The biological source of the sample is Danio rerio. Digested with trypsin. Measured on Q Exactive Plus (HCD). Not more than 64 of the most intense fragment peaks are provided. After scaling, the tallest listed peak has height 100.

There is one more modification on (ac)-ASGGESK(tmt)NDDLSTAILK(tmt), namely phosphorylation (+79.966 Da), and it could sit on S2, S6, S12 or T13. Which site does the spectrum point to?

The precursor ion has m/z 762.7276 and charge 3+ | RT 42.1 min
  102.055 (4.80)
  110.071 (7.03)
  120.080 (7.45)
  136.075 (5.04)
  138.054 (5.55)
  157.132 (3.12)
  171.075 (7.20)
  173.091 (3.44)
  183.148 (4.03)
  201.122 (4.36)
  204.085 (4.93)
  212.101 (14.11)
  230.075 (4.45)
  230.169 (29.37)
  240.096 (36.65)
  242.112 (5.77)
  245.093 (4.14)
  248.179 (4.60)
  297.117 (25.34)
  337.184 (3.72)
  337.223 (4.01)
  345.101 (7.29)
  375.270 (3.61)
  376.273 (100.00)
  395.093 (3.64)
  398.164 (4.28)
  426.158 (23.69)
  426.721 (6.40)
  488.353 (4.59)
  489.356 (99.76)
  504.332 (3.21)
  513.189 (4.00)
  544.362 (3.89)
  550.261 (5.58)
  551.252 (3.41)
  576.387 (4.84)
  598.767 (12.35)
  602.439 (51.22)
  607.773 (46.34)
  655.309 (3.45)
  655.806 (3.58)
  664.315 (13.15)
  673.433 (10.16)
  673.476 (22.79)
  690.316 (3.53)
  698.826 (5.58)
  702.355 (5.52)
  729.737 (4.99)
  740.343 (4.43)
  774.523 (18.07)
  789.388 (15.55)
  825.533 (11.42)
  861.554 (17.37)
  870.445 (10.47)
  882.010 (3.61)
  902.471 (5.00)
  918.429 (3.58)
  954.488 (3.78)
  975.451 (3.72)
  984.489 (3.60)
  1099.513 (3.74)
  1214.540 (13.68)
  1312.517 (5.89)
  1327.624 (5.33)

Judged by b4 at 395.093 and y12 2+ at 882.010, the fit is to S2 and not to S6. The modification must be on S2, not on S12, to fit b4 at 395.093, y6 at 861.554 and b10 at 1312.517. Take y5 at 774.523, y6 at 861.554 and b10 at 1312.517: this evidence fits S2 and not T13. Modification site S2, peptide (ac)-AS(ph)GGESK(tmt)NDDLSTAILK(tmt).

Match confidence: confident, 99%
Fragment annotation: 376.273 y1 +K(tmt), 489.356 y2 +L, 602.439 y3 +I, 673.476 y4 +A, 774.523 y5 +T, 861.554 y6 +S, 882.010 y12 2+, 395.093 b4, 1312.517 b10, 240.096 b3-H3PO4, 297.117 b4-H3PO4, 426.158 b5-H3PO4, 513.189 b6-H3PO4, 870.445 b7-H3PO4, 984.489 b8-H3PO4, 1099.513 b9-H3PO4, 550.261 b9-H3PO4 2+, 1214.540 b10-H3PO4, 607.773 b10-H3PO4 2+, 1327.624 b11-H3PO4, 664.315 b11-H3PO4 2+, 173.091 int(TA), 201.122 int(LS), 230.075 int(ND), 345.101 int(NDD), 702.355 int(K(tmt)NDD), 102.055 immonium E, 230.169 cleaved tag